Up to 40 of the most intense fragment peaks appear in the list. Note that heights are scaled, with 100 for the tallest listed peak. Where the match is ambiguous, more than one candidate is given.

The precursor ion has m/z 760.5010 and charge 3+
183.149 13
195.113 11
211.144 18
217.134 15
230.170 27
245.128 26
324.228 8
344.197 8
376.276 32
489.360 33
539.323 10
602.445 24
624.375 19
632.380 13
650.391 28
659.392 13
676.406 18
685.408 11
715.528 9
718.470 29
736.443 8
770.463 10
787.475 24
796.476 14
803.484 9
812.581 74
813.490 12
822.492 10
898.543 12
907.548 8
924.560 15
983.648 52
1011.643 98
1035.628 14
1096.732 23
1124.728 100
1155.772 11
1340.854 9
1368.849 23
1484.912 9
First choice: [TMT6plex]-MK[TMT6plex]PPVIPFVPLILK[TMT6plex]
Confidence: 99%
Runners-up: none
Mods: a TMT 6/10/11-plex tag on the N-terminus, a TMT 6/10/11-plex tag on K2 and a TMT 6/10/11-plex tag on K14 | Molecular formula: C104[13C]12H194N19[15N]3O21S | Theoretical neutral mass: 2278.4823 Da | Precursor error: -0.5 ppm | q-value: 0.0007 | Source protein: Rap guanine nucleotide exchange factor-like 1 (RAPGEFL1, Q9UHV5) | Organism: Homo sapiens | Order not fixed by the main ion series: M1-K2, P3-V5, P7-F8
Ion assignments: 376.276 [y1], 489.360 [y2], 602.445 [y3], 715.528 [y4], 812.581 [y5], 1155.772 [y8], 718.470 [b2], 1011.643 [b5], 1124.728 [b6], 1368.849 [b8], 983.648 [a5], 1096.732 [a6], 1340.854 [a8], 183.149 [int(IP-28)], 195.113 [int(PP)], 211.144 [int(IP)], 217.134 [int(PF-28)], 245.128 [int(PF)], 324.228 [int(PLI)], 344.197 [int(PFV)], 230.170 [tag ion]

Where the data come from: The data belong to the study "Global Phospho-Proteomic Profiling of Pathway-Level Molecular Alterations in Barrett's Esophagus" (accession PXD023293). The sample under study is from Homo sapiens. Sample details: material: esophageal biopsy; multiplexed: Barrett's esophagus, paired adjacent normal and non-Barrett's control biopsies. Protein cleavage by trypsin. Run on Q Exactive HF-X. Peaks come from MaxQuant's processed lists, in which most multiply charged fragments are given as 1+.